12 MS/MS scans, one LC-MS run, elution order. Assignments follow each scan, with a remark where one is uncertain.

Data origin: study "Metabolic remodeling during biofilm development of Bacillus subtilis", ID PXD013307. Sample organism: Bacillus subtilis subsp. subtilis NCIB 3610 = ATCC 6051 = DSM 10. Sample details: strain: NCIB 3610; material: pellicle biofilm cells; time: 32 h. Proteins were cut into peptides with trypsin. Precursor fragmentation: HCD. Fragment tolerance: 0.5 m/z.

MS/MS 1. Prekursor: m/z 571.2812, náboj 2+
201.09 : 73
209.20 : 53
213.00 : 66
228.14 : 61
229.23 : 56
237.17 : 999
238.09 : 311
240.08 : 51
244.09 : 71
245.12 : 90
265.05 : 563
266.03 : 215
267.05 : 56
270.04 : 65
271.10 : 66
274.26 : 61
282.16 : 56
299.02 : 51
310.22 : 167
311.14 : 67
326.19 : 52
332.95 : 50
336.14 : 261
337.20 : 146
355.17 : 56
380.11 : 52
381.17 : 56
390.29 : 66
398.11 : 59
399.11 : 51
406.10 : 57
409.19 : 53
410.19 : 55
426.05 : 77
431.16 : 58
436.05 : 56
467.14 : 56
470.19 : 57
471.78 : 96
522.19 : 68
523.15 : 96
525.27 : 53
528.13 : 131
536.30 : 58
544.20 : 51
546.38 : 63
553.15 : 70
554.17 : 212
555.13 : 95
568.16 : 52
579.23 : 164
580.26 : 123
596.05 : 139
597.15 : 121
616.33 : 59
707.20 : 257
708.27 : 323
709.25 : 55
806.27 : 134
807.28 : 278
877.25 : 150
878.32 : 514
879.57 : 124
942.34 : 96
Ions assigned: {"237.17": "a2+", "265.05": "b2+", "336.14": "b3+", "707.20": "y7+", "310.22": "y2+", "579.23": "y5+", "877.25": "y9+", "806.27": "y8+", "522.19": "y4+"}
Best candidate: TYAVGAGPDYK
ID confidence: firm, 99%
Calculated monoisotopic mass: 1140.5451 Da | Precursor mass error: +2.4 ppm | Share of listed intensity explained: 34% | Bond coverage: 6 of 10 | Observed mass: 1140.548 Da

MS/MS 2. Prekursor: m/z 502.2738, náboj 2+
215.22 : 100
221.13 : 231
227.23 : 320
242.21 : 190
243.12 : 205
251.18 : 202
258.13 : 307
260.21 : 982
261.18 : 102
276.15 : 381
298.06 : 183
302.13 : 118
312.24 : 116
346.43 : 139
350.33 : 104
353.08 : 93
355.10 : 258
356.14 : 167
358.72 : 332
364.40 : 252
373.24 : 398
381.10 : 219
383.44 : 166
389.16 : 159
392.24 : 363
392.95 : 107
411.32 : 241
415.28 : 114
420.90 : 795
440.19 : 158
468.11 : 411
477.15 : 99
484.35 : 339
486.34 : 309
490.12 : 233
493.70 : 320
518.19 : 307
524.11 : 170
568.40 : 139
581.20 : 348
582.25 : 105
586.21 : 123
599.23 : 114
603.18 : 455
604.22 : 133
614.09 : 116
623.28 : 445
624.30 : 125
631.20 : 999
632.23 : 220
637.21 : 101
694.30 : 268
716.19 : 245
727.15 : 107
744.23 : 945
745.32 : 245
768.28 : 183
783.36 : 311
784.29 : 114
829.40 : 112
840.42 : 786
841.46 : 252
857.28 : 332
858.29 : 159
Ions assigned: {"631.20": "b5+", "260.21": "y2+", "744.23": "b6+", "420.90": "y7++", "840.42": "y7+", "623.28": "y5+", "373.24": "y3+", "392.24": "y6++", "857.28": "b7+", "783.36": "y6+", "486.34": "y4+", "518.19": "b4+", "841.46": "y7+ iso1", "745.32": "b6+ iso1", "221.13": "b2+", "632.23": "b5+ iso1", "381.10": "b3+", "243.12": "y2-NH3+", "242.21": "y2-H2O+", "858.29": "b7+ iso1", "624.30": "y5+ iso1", "312.24": "y5++", "784.29": "y6+ iso1", "353.08": "a3+"}
Best candidate: YGC[Carbamidomethyl]HLILK
ID confidence: firm, 99%
Calculated monoisotopic mass: 1002.5321 Da | Precursor mass error: +1.0 ppm | Share of listed intensity explained: 53% | Bond coverage: 7 of 7 | Observed mass: 1002.533 Da

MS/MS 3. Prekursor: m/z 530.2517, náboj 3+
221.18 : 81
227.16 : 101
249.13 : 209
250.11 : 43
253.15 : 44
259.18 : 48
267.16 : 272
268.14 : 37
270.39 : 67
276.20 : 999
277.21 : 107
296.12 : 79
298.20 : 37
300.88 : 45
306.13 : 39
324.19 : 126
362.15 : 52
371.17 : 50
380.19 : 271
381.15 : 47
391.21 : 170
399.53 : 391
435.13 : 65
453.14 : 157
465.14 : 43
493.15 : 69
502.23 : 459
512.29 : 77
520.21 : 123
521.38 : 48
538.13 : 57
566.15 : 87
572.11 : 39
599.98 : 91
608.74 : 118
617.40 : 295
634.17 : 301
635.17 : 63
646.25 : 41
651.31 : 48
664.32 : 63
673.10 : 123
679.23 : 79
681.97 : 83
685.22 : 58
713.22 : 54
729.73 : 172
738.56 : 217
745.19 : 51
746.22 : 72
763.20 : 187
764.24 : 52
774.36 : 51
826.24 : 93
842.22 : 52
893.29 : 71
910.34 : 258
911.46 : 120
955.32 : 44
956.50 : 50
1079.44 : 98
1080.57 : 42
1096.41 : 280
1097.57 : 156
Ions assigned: {"276.20": "y2+", "502.23": "y4-H2O+", "634.17": "y5+", "617.40": "y9++", "1096.41": "y8+", "910.34": "y7+", "738.56": "y11++", "763.20": "y6+", "391.21": "y3+", "1097.57": "y8+ iso1", "520.21": "y4+", "911.46": "y7+ iso1", "227.16": "b2+", "1079.44": "y8-NH3+", "826.24": "b6+", "599.98": "b9++", "681.97": "y10++", "679.23": "b5+", "493.15": "b4+", "635.17": "y5+ iso1", "764.24": "y6+ iso1", "521.38": "y4+ iso1", "259.18": "y2-NH3+", "955.32": "b7+", "1080.57": "y8-NH3+ iso1"}
Best candidate: ILEHWFENEDTR
ID confidence: firm, 99%
Calculated monoisotopic mass: 1587.7318 Da | Precursor mass error: +0.9 ppm | Share of listed intensity explained: 56% | Bond coverage: 10 of 11 | Observed mass: 1587.733 Da

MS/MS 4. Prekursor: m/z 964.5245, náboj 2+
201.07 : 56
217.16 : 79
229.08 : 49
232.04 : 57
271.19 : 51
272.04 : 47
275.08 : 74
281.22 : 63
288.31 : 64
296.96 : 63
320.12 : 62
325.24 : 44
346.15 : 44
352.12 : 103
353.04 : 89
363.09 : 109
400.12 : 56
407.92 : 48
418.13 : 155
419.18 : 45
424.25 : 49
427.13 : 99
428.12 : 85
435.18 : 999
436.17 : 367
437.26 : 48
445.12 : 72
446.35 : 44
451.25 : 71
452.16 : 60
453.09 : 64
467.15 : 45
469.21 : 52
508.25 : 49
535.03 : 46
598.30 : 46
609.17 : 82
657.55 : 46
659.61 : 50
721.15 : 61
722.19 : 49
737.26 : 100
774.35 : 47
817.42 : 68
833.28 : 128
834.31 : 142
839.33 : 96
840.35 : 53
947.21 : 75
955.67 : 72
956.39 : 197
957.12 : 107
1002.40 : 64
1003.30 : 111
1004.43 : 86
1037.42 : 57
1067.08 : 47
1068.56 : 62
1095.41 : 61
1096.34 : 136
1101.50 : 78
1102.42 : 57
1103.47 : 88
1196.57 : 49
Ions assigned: {"435.18": "b3+", "436.17": "b3+ iso1", "956.39": "precursor-NH3++", "418.13": "b3-NH3+", "833.28": "y7+", "955.67": "precursor-H2O++", "288.31": "y2+", "320.12": "b2+", "1095.41": "b9+", "271.19": "y2-NH3+", "419.18": "b3-NH3+ iso1"}
Best candidate: RYDPSYSLIPPHLTLR
ID confidence: good, 90%
Calculated monoisotopic mass: 1927.0316 Da | Precursor mass error: +1.5 ppm | Share of listed intensity explained: 38% | Bond coverage: 4 of 15 | Observed mass: 1927.034 Da

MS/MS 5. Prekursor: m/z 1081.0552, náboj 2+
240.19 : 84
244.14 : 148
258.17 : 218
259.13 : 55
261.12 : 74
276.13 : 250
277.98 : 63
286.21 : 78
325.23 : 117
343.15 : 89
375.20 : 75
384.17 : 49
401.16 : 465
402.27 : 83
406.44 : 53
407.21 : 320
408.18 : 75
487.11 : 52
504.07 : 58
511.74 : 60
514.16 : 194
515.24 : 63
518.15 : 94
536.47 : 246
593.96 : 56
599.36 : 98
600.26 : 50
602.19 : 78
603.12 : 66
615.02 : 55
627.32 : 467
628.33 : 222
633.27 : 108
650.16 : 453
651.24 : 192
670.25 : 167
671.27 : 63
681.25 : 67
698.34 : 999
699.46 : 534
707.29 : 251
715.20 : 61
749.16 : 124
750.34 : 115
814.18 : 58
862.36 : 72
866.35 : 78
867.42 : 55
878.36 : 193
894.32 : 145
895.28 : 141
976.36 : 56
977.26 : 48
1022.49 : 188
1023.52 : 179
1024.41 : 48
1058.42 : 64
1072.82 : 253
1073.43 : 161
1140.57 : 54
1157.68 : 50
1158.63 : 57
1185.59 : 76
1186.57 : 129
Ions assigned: {"698.34": "b6+", "699.46": "b6+ iso1", "627.32": "b5+", "401.16": "b3+", "650.16": "y5+", "407.21": "y3+", "276.13": "y2+", "628.33": "b5+ iso1", "258.17": "a2+", "514.16": "b4+", "651.24": "y5+ iso1", "1022.49": "b9+", "633.27": "y5-NH3+", "599.36": "a5+", "518.15": "y4-H2O+", "402.27": "b3+ iso1", "286.21": "b2+", "1185.59": "b10+", "408.18": "y3+ iso1", "862.36": "y7+", "681.25": "b6-NH3+", "515.24": "b4+ iso1", "976.36": "y8+", "1157.68": "a10+", "384.17": "b3-NH3+"}
Best candidate: REDLIAPVQYNLVNEMEK
ID confidence: firm, 99%
Calculated monoisotopic mass: 2160.0885 Da | Precursor mass error: +3.4 ppm | Share of listed intensity explained: 58% | Bond coverage: 11 of 17 | Observed mass: 2160.096 Da

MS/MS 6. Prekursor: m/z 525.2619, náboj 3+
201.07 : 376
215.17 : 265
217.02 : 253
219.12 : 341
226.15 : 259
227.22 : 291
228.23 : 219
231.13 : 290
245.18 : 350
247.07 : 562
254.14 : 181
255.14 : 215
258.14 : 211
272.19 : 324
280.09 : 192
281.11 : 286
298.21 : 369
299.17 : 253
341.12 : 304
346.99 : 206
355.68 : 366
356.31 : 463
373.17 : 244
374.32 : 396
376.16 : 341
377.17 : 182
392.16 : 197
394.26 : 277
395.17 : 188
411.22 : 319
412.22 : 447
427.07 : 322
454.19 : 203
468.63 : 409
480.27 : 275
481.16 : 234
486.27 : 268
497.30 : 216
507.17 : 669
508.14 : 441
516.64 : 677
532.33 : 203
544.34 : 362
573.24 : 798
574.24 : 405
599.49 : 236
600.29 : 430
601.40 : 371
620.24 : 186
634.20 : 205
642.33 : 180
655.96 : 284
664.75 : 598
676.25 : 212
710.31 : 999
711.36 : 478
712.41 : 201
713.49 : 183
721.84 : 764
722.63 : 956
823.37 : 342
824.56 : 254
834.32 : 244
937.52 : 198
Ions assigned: {"710.31": "y6+", "573.24": "y5+", "721.84": "y12++", "664.75": "y11++", "247.07": "b2+", "711.36": "y6+ iso1", "412.22": "y7++", "600.29": "y10++", "468.63": "y8++", "574.24": "y5+ iso1", "355.68": "y6++", "823.37": "y7+", "376.16": "b6++ or b3+", "272.19": "y2+", "486.27": "y4+", "373.17": "y3+"}
Best candidate: MDEFDLIHSITPR
ID confidence: firm, 99%
Calculated monoisotopic mass: 1572.7606 Da | Precursor mass error: +2.1 ppm | Share of listed intensity explained: 35% | Bond coverage: 10 of 12 | Observed mass: 1572.764 Da

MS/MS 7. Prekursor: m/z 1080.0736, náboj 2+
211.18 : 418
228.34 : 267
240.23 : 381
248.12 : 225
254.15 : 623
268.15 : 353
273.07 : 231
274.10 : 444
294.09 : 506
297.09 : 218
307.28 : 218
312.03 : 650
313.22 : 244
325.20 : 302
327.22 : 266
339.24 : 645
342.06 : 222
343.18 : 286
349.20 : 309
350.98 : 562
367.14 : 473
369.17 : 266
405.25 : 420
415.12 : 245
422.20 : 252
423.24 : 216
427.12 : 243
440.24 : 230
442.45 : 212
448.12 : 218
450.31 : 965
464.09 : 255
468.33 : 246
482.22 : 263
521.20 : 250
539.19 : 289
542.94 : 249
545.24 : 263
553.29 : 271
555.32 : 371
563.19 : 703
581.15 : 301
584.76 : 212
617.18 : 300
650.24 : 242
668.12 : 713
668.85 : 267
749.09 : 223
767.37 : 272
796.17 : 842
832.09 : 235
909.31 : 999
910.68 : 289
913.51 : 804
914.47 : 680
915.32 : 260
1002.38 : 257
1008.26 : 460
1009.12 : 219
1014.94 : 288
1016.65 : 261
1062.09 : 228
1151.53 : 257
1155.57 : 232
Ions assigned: {"909.31": "y8+", "450.31": "y4+", "796.17": "y7+", "668.12": "y6+", "254.15": "b3+", "367.14": "b4+", "1008.26": "y9+", "349.20": "y3+", "581.15": "y5+ or b6+", "553.29": "a6+", "1151.53": "b12+", "468.33": "b5+", "650.24": "y6-H2O+", "440.24": "a5+", "248.12": "y2+", "1009.12": "y9+ iso1"}
Best candidate: VGPLTIGGNNEVVIQSMTTTK
ID confidence: firm, 99%
Calculated monoisotopic mass: 2158.1304 Da | Precursor mass error: +1.1 ppm | Share of listed intensity explained: 32% | Bond coverage: 10 of 20 | Observed mass: 2158.133 Da

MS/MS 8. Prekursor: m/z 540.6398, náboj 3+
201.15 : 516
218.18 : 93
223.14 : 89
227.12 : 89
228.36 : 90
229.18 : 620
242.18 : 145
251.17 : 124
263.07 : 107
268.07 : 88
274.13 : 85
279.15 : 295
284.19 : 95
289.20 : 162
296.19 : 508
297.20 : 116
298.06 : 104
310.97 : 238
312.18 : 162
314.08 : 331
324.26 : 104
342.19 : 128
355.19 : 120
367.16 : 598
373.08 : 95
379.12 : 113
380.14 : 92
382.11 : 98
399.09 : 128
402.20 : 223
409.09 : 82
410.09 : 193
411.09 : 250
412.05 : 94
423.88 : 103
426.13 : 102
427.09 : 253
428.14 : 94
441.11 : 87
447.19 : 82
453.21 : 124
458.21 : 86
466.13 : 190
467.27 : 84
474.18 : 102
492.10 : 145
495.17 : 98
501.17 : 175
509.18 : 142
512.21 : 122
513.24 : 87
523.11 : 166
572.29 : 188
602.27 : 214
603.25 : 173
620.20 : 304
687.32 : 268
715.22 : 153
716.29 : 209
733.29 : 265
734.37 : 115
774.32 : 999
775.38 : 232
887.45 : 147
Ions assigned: {"774.32": "y8+", "367.16": "b6++", "620.20": "b5+", "687.32": "y7+", "733.29": "b6+", "775.38": "y8+ iso1", "402.20": "y4+", "716.29": "b6-NH3+", "572.29": "y6+", "501.17": "y5+", "289.20": "y3+", "887.45": "y9+", "492.10": "b4+", "734.37": "b6+ iso1", "423.88": "b7++", "474.18": "b4-H2O+", "218.18": "y2+"}
Best candidate: QLSYQLLSDAVLAAK
ID confidence: firm, 99%
Calculated monoisotopic mass: 1618.8930 Da | Precursor mass error: +2.8 ppm | Share of listed intensity explained: 36% | Bond coverage: 10 of 14 | Observed mass: 1618.898 Da

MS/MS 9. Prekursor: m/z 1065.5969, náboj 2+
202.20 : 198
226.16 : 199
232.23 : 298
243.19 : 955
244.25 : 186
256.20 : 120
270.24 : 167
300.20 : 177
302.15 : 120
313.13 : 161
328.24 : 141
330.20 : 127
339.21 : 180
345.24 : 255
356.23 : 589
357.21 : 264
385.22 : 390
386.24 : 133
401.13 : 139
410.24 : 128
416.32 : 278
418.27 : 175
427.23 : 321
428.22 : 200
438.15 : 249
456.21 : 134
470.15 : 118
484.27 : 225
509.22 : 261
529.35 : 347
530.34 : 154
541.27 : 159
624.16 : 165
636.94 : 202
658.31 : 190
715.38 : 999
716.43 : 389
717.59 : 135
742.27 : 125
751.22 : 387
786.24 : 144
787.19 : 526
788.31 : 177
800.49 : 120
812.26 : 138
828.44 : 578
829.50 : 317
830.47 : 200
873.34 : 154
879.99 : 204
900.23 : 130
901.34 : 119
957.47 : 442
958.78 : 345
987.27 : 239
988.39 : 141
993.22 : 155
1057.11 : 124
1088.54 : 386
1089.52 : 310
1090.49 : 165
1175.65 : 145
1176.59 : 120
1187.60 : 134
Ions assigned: {"751.22": "y14++ or b13++", "339.21": "a3+", "418.27": "y4+", "270.24": "b2+", "313.13": "y3-H2O+", "873.34": "b7+ or y8+"}
Best candidate: RIPYVEDIGTINEVISLAK
ID confidence: fair, 65%
Also possible: FDRVLQNIEALDLKVMKP picked at isotope +1 (speculative, 10%); something else (speculative, 25%)
Different peptides fit this precursor.
Observed mass: 2129.179 Da

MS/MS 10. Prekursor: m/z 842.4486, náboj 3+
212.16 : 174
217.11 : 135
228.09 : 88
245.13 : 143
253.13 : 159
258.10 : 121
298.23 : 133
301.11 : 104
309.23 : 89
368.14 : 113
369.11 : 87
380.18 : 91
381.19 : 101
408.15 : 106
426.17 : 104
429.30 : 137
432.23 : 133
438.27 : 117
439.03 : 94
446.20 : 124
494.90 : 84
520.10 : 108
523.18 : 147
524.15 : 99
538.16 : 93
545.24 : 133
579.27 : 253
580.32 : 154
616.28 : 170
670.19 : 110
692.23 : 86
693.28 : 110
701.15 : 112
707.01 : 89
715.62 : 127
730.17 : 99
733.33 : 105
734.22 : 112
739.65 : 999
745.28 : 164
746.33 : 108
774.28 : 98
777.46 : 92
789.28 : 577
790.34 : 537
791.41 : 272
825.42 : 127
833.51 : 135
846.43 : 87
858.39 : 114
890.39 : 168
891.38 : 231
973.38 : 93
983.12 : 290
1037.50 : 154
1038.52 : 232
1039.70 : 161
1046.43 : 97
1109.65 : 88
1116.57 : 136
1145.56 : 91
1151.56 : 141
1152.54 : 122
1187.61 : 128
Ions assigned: {"616.28": "y6+", "745.28": "y7+", "545.24": "y5+", "1187.61": "y11+", "446.20": "y4+", "258.10": "b3+", "858.39": "y8+", "693.28": "b8-H2O+"}
Best candidate: AGEIVGIAGVDGNGQSELIEAVTGLR
ID confidence: good, 90%
Calculated monoisotopic mass: 2524.3133 Da | Precursor mass error: +4.2 ppm | Share of listed intensity explained: 11% | Bond coverage: 7 of 25 | Observed mass: 2524.324 Da

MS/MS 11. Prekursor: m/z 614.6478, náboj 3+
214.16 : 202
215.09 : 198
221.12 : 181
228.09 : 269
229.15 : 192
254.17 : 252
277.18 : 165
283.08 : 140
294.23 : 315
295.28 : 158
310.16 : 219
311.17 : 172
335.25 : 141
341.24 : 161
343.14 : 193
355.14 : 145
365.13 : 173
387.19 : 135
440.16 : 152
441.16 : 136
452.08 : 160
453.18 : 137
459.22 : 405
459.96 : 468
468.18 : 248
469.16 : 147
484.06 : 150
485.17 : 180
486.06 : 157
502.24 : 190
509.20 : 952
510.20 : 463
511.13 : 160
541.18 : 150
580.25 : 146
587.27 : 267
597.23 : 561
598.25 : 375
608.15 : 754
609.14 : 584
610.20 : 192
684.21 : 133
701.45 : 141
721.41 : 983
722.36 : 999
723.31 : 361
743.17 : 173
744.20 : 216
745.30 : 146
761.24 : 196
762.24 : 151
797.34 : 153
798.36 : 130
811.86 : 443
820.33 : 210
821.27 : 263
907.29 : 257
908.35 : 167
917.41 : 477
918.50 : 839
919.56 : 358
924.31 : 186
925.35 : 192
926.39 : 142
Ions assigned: {"597.23": "y4+", "811.86": "y13++", "221.12": "b2+", "797.34": "y6+", "580.25": "y4-NH3+ or b10++", "701.45": "y11++", "684.21": "y5+"}
Best candidate: GYGYNVDYLLSFFRK
ID confidence: good, 90%
Calculated monoisotopic mass: 1840.9148 Da | Precursor mass error: +3.7 ppm | Share of listed intensity explained: 10% | Bond coverage: 5 of 14 | Observed mass: 1840.922 Da

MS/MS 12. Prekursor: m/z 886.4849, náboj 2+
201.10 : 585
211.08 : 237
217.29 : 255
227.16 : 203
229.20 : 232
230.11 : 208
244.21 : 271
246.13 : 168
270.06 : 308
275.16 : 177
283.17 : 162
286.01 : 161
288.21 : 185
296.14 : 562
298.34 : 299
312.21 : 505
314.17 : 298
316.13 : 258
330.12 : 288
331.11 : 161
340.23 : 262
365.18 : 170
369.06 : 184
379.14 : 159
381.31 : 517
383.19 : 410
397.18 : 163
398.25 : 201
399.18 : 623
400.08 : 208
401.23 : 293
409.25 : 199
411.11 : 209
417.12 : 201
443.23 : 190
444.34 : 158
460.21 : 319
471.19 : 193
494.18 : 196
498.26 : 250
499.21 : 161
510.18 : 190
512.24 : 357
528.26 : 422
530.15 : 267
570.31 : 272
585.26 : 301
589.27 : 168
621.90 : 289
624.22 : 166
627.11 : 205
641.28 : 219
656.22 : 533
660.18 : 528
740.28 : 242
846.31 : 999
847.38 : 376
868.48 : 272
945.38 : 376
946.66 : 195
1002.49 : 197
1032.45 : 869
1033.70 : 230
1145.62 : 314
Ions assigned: {"846.31": "y7+", "1032.45": "y9+", "201.10": "b2+", "296.14": "b3-H2O+", "660.18": "y6+", "383.19": "b4-H2O+", "847.38": "y7+ iso1", "945.38": "y8+", "512.24": "b5-H2O+", "460.21": "y4+", "1145.62": "y10+", "314.17": "b3+", "401.23": "b4+", "621.90": "y11++", "530.15": "b5+", "740.28": "b7+", "627.11": "b6+", "443.23": "y4-NH3+", "246.13": "y2+", "589.27": "y5+", "286.01": "a3+"}
Best candidate: LSLSEPISVWAETIAR
ID confidence: firm, 99%
Calculated monoisotopic mass: 1770.9516 Da | Precursor mass error: +2.1 ppm | Share of listed intensity explained: 42% | Bond coverage: 12 of 15 | Observed mass: 1770.955 Da